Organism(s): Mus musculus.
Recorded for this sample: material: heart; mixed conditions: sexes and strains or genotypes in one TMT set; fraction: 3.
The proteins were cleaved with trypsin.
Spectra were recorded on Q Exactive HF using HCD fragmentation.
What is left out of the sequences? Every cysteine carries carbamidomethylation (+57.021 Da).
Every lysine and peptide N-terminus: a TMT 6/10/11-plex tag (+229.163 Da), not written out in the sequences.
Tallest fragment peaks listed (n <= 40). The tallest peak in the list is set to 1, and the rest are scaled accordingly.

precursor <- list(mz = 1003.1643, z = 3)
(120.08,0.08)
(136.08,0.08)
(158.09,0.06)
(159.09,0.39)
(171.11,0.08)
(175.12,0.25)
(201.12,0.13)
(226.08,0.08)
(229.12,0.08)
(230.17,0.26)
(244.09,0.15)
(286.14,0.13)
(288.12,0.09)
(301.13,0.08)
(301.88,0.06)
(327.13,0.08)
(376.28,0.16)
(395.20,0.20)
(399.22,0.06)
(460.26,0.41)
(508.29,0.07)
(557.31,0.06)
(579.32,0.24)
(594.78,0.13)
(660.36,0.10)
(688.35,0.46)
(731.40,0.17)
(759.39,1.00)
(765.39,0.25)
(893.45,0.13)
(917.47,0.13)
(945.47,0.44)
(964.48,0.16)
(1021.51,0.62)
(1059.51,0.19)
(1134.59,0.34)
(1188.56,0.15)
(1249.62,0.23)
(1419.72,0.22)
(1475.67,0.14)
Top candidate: TEPMAWNETADLGLDIGAQGEALGYR
Probability: 0.99
Calculated monoisotopic mass: 3006.4596 Da; Precursor error: +3.8 ppm; Cleavages seen: 19 of 25; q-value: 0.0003; Precursor neutral mass: 3006.471 Da
Marked peaks:
759.39,b5
1021.51,y10
688.35,b4
945.47,b6
460.26,b2
159.09,W immonium
1134.59,y11
230.17,cleaved tag
175.12,y1
765.39,y7
579.32,y5
1249.62,y12
1419.72,y14
395.20,y3
1059.51,b7
731.40,a5
964.48,y9
244.09,internal NE
1188.56,b8
1475.67,b11
286.14,internal DLG
201.12,internal DL-CO
917.47,a6
893.45,y8
660.36,a4
288.12,internal TAD
226.08,internal NE-H2O
229.12,internal DL
301.13,internal WN
136.08,Y immonium
171.11,internal LG
508.29,y4
158.09,y1-NH3
399.22,internal DLGL
557.31,b3